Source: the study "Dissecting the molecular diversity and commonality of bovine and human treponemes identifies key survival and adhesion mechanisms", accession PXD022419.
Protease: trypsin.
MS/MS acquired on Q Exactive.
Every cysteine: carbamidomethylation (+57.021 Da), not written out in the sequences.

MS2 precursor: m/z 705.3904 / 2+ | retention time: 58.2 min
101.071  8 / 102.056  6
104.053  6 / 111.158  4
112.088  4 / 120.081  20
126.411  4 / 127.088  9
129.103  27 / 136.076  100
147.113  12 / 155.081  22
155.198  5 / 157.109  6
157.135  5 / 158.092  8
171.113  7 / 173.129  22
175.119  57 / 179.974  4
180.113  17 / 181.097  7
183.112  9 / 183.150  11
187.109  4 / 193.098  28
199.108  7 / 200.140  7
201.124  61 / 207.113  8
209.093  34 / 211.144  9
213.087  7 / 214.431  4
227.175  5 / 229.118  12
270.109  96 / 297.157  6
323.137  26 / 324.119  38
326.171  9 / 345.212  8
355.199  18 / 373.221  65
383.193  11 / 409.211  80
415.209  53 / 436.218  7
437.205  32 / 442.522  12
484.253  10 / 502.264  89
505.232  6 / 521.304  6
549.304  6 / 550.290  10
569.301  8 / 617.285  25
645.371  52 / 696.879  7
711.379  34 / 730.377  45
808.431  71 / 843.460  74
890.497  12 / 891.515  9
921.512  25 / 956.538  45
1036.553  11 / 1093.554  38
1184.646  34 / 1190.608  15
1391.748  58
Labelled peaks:
175.119 → y1 +R
373.221 → y3 +PT
502.264 → y4 +E
617.285 → y5 +D
730.377 → y6 +L
843.460 → y7 +L
956.538 → y8 +L
1184.646 → y10 +DI
157.109 → y1-18
158.092 → y1-17
484.253 → y4-18
209.093 → b2-17
323.137 → b3-18
324.119 → b3-17
436.218 → b4-18
437.205 → b4-17
549.304 → b5-18
550.290 → b5-17
890.497 → b8-18
101.071 → a1
696.879 → parent-17(2+)
326.171 → internal PDI
102.056 → imm. E
112.088 → imm. R-17
Plausible peptides: {"QPDILLLDEPTR": "firm"}
Calculated monoisotopic mass: 1408.7562 Da
Precursor error: +7.1 ppm
Backbone bonds with an ion: 8 of 11
Source protein: Ribose/galactose/methyl galactoside import ATP-binding protein (HMPREF9195_01200, A0AA87NM07)
Protein positions: 415-426